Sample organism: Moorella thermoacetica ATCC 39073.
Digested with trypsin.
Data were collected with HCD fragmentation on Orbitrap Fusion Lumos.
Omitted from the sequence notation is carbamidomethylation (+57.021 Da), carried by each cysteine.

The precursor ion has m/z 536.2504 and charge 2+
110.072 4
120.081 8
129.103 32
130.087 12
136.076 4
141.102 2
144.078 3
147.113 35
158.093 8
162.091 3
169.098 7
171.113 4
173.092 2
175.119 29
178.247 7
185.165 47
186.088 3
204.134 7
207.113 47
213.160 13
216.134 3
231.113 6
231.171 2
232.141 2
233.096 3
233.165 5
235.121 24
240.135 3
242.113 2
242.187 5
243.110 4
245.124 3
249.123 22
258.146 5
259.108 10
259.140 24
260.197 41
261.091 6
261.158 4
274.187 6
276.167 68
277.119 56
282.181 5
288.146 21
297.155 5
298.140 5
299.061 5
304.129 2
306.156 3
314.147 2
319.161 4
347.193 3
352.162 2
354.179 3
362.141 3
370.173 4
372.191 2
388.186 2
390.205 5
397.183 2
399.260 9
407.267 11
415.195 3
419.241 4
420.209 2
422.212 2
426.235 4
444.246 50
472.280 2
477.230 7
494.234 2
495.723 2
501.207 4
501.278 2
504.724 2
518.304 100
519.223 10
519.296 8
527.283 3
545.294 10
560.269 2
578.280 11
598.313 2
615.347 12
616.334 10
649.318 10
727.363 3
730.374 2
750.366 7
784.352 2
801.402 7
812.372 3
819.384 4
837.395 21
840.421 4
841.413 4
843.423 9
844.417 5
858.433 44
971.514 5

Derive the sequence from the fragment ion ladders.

The precursor has m/z 536.2504 and charge 2+, which gives a neutral mass of 1070.486 Da.

y series, read from the C-terminus, beginning at water plus a proton (19.018):
y1 147.113: +128.095 = K
y2 204.134: +57.021 = G
y3 319.161: +115.027 = D
y4 420.209: +101.048 = T
y5 477.230: +57.021 = G
y6 578.280: +101.050 = T
y7 649.318: +71.038 = A
y8 750.366: +101.048 = T
y9 837.395: +87.029 = S
Between the last y ion and the whole peptide (MH+): 234.10 = tentatively A + Y, or F + S, or H + P, order unknown

Partial sequence: [gap 234.10]STATGTDGK.

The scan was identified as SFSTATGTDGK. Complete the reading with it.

Gap 234.10 -> SF (234.100)
Total: 1070.488 Da calculated, 1070.486 Da from the precursor.

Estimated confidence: 0.99
Identified fragments: 207.11 -> a2+, 147.11 -> y1+, 129.10 -> y1-H2O+, 837.40 -> y9+, 130.09 -> y1-NH3+, 578.28 -> y6+, 649.32 -> y7+, 120.08 -> imm. F, 477.23 -> y5+, 750.37 -> y8+, 204.13 -> y2+, 319.16 -> y3+, 819.38 -> y9-H2O+, 420.21 -> y4+, 560.27 -> y6-H2O+, 304.13 -> b3-H2O+
Likely interfering peptide: VLGGQATPAEK, charge 2, m/z 535.80; its peaks: 213.16 -> b2+, 347.19 -> y3+, 444.25 -> y4+, 545.29 -> y5+, 616.33 -> y6+, 858.43 -> y9+, 971.51 -> y10+